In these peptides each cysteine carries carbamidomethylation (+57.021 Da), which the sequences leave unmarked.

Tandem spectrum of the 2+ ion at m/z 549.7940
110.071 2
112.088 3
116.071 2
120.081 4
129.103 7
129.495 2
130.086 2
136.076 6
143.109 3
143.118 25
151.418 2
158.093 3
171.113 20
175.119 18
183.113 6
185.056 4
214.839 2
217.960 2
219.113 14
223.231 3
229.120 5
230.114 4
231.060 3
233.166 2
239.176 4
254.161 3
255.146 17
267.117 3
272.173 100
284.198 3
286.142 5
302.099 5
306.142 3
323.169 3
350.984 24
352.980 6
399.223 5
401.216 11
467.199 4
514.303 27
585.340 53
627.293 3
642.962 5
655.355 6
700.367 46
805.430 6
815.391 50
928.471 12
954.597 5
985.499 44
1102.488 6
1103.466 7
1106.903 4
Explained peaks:
- 175.119: y1
- 272.173: y2
- 401.216: y3
- 514.303: y4
- 585.340: y5
- 700.367: y6
- 815.391: y7
- 928.471: y8
- 985.499: y9
- 171.113: b2
- 284.198: b3
- 399.223: b4
- 158.093: y1-NH3
- 254.161: y2-H2O
- 255.146: y2-NH3
- 143.118: a2
- 229.120: int(LD)
- 231.060: int(DD)
- 286.142: int(GLD)
- 302.099: int(DDA)
- 112.088: imm R-NH3
Assignment: LGLDDALEPR, probability 0.99
Modified residues: none | Calculated mass: 1097.5717 Da | Bonds covered: 9 of 9 | Source protein: RuvB-like 2 (RUVBL2, Q9Y230) | Neutral mass: 1097.573 Da | Order not fixed by the main ion series: none

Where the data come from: Biological source: Homo sapiens. Fragmentation was carried out by HCD.